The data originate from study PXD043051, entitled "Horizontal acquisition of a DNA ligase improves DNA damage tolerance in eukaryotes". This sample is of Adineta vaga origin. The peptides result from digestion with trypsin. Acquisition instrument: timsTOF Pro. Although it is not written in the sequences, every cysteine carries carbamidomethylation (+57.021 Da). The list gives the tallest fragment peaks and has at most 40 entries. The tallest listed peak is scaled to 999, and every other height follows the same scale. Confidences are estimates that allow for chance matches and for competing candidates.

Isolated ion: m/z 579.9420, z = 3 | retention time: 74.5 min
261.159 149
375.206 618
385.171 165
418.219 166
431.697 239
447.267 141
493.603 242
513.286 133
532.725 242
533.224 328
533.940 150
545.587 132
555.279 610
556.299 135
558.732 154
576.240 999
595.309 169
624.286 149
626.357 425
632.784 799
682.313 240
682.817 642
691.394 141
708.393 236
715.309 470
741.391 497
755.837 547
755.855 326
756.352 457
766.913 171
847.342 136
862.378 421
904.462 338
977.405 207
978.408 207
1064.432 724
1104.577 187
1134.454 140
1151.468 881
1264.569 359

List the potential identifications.
#1 NLFVISSDFCHWGR, probability 99%

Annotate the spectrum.
261.159 -> int. LF; 375.206 -> b3; 418.219 -> y3; 431.697 -> y6 2+; 532.725 -> y8 2+; 555.279 -> y4; 576.240 -> y9 2+; 632.784 -> y10 2+; 682.313 -> y11 2+; 715.309 -> y5; 755.855 -> y12 2+; 756.352 -> y12 2+ 13C; 862.378 -> y6; 977.405 -> y7; 978.408 -> y7 13C; 1064.432 -> y8; 1134.454 -> y9-NH3; 1151.468 -> y9; 1264.569 -> y10

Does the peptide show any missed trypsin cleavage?
Zero.

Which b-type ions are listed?
b3.